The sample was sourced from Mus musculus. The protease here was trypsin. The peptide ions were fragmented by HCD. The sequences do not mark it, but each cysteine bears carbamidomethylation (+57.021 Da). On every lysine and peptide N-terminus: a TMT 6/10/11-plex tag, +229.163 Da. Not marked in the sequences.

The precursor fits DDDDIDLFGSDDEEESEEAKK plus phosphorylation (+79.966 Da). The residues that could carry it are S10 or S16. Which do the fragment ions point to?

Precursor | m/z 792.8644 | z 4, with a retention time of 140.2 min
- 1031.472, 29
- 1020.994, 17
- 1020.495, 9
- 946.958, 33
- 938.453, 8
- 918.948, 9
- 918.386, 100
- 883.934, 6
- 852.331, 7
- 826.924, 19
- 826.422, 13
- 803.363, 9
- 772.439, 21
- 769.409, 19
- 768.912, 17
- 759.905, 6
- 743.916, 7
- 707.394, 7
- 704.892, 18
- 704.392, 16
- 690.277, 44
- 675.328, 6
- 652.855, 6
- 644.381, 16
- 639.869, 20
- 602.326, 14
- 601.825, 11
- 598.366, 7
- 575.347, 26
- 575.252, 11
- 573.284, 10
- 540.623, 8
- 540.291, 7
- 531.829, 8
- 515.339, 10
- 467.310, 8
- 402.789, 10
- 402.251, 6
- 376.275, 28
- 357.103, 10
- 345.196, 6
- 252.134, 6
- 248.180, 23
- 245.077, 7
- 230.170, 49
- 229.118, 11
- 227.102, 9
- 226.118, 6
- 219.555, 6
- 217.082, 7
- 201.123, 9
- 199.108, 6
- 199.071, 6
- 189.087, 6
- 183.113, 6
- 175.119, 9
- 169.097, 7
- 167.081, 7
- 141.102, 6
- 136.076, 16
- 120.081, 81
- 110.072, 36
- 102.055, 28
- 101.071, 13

S10 is the modified position, so the peptide reads DDDDIDLFGS(+79.97)DDEEESEEAKK. y6++ at 575.347, y7++ at 639.869 and y9++ at 768.912 can be matched with the modification on S10, but not with it on S16.

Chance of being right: 99%
What each peak is: {"376.275": "y1", "402.789": "y3++", "467.310": "y4++", "531.829": "y5++", "575.347": "y6++", "639.869": "y7++", "704.392": "y8++", "768.912": "y9++", "826.422": "y10++", "883.934": "y11++", "345.196": "b1", "575.252": "b3", "690.277": "b4", "803.363": "b5", "918.386": "b6", "1031.472": "b7", "759.905": "y9-H2O++", "946.958": "y13-H3PO4++", "1020.495": "y14-H3PO4++", "189.087": "ES-CO internal", "199.071": "ES-H2O internal", "201.123": "DI-CO internal", "217.082": "ES internal", "229.118": "DI internal", "245.077": "DE internal", "102.055": "E immonium", "120.081": "F immonium", "230.170": "whole tag", "704.892": "y8++ iso1", "769.409": "y9++ iso1", "826.924": "y10++ iso1", "1020.994": "y14-H3PO4++ iso1"}